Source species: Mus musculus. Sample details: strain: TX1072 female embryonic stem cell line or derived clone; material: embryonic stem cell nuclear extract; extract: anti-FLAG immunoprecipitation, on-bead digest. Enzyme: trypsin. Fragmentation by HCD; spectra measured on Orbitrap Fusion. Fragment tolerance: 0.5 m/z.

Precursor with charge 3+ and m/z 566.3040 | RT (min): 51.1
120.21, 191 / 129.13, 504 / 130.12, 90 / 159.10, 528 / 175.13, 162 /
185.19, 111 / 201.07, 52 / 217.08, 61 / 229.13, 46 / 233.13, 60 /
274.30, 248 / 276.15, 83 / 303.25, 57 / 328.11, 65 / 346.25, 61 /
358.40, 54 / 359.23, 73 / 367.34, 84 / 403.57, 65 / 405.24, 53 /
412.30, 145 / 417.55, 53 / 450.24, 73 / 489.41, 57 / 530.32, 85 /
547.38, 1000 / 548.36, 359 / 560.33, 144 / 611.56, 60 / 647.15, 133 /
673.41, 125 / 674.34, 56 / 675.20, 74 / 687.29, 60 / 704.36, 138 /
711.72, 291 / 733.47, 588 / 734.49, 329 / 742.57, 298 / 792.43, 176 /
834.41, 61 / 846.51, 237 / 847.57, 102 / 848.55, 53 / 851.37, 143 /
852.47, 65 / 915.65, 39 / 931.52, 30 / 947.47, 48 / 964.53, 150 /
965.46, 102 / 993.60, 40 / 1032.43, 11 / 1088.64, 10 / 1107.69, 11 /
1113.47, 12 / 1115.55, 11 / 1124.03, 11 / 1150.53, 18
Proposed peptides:
  EKM[+15.9949]FAILDRTVTTR (uncertain, 60%)
  KEM[+15.9949]FAILDRTVTTR (outside chance, 15%)
Interpreted peaks for the leading candidate:
ion	m/z
imm(F)	120.21
y1	175.13
y2	276.15
y6^2+	367.34
b3	405.24
b10^2+	611.56
y11^2+	647.15
b12^2+ or y12-18^2+	711.72
y6	733.47
y6 13C	734.49
b8-17	947.47
b8	964.53
b8 13C	965.46